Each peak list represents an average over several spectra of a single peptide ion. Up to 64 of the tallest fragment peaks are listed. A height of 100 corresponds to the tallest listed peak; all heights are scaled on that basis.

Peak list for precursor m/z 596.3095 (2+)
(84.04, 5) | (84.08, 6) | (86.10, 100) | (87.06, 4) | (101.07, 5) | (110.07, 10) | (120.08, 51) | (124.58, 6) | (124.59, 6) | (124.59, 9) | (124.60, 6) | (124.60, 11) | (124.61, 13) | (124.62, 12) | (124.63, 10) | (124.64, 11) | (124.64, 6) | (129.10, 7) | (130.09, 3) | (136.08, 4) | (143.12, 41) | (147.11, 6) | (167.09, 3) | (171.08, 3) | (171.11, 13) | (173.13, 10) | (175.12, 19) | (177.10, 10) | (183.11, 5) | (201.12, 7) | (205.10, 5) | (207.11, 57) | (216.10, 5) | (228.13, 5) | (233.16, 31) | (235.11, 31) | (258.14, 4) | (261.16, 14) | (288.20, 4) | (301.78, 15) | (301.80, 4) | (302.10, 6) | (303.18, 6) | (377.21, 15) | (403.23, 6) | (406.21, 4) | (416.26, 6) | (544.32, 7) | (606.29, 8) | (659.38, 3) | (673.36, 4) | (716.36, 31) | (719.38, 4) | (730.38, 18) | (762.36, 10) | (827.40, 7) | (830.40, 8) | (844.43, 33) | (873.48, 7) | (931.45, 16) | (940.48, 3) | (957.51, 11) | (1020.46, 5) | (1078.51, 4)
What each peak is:
* 86.10 = L/I immonium
* 207.11 = a2
* 120.08 = F immonium
* 844.43 = y7
* 233.16 = FI-CO internal
* 235.11 = b2
* 175.12 = y1
* 730.38 = y6
* 261.16 = FI internal
* 957.51 = y8
* 827.40 = y7-NH3
* 544.32 = y4
* 303.18 = y2
* 416.26 = y3
* 84.04 = E-H2O immonium
* 101.07 = Q immonium
* 228.13 = IN internal
* 87.06 = N immonium
* 673.36 = y5
* 940.48 = y8-NH3
Call: SFINGEQLQR
How sure: 99%
Elemental formula: C51H82N16O17
Bonds covered: 8 of 9
Protein: Protein TraH (traH, P15069)
Location: 96-105
Protein's organism: Escherichia coli
Order taken from the database: S1-F2

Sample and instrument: This one is from Escherichia coli. The data were collected using HCD fragmentation.